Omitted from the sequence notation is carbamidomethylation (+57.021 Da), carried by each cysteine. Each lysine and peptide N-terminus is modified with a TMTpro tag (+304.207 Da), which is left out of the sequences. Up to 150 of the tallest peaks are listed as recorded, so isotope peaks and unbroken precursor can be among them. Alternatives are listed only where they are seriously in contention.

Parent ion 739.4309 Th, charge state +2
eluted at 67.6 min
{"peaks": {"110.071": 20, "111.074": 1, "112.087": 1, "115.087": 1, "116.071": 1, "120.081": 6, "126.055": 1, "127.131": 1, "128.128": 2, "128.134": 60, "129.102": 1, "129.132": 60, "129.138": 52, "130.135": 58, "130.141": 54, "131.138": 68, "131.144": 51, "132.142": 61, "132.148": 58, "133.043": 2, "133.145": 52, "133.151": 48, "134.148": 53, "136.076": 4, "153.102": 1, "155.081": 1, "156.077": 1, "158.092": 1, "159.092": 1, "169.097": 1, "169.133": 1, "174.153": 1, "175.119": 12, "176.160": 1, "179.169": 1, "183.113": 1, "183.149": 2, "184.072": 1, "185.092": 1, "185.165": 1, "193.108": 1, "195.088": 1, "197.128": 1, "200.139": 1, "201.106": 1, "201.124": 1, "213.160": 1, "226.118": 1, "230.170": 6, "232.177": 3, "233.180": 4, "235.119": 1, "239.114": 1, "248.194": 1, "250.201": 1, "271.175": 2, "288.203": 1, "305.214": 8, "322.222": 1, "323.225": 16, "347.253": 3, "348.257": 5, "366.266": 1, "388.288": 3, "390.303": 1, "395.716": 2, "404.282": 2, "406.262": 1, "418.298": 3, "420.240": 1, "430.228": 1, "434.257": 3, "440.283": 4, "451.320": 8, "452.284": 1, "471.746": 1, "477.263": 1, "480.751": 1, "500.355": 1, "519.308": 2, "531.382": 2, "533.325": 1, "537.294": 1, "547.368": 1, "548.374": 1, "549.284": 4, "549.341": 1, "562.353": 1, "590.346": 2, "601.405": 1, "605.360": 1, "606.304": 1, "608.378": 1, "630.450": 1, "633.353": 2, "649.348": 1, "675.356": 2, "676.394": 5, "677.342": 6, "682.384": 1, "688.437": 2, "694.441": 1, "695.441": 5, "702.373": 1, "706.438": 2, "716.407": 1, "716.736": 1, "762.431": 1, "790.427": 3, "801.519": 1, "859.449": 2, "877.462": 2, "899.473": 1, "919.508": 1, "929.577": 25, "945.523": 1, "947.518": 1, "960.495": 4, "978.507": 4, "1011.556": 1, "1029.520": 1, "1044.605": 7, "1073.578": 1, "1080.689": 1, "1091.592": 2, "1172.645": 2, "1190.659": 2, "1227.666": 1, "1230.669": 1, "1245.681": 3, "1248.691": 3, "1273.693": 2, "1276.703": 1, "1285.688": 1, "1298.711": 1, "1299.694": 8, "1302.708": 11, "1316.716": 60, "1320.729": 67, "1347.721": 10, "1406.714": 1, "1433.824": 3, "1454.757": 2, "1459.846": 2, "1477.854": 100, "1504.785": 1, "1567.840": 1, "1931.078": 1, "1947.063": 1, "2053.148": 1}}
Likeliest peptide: EDGAISTIVLR
Certainty: very strong
Formula: C58[13C]7H113N15[15N]2O21 | Matched intensity: 71% | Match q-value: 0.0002 | Protein match: T-complex protein 1 subunit theta (Cct8, D4ACB8) | Position in protein: 368-378 | Taxon: Rattus norvegicus | Neutral mass: 1476.847 Da
Ion assignments: y_1+ = 175.119; y_2+ = 288.203; y_4+ = 500.355; y_5+ = 601.405; y_6+ = 688.437; y_7+ = 801.519; y_9+ = 929.577; y_10+ = 1044.605; b_1+ = 434.257; b_2+ = 549.284; b_3+ = 606.304; b_4+ = 677.342; b_5+ = 790.427; b_6+ = 877.462; b_7+ = 978.507; b_8+ = 1091.592; b_9+ = 1190.659; y_1-NH3+ = 158.092; y_2-NH3+ = 271.175; b_6-H2O+ = 859.449; b_7-H2O+ = 960.495; b_8-H2O+ = 1073.578; b_9-H2O+ = 1172.645; a_1+ = 406.262; a_4+ = 649.348; a_5+ = 762.431; precursor+ = 1477.854; R-NH3 immonium = 112.087; whole tag = 305.214; reporter ion = 127.131; reporter ion = 128.128; reporter ion = 128.134; reporter ion = 129.132; reporter ion = 129.138; reporter ion = 130.135; reporter ion = 130.141; reporter ion = 131.138; reporter ion = 131.144; reporter ion = 132.142; reporter ion = 132.148; reporter ion = 133.145; reporter ion = 133.151; reporter ion = 134.148

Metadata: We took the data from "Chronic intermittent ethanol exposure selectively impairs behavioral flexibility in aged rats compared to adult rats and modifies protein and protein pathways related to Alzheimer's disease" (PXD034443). Source species: Rattus norvegicus. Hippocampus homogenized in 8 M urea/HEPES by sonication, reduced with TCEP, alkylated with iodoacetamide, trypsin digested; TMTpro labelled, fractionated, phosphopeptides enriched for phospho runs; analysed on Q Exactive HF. Sample conditions: material: hippocampus; time: aged (70 weeks old at start); tmt mix: ethanol gavage and water gavage rats; fraction: 22. The digestion used trypsin. The instrument used was Q Exactive HF.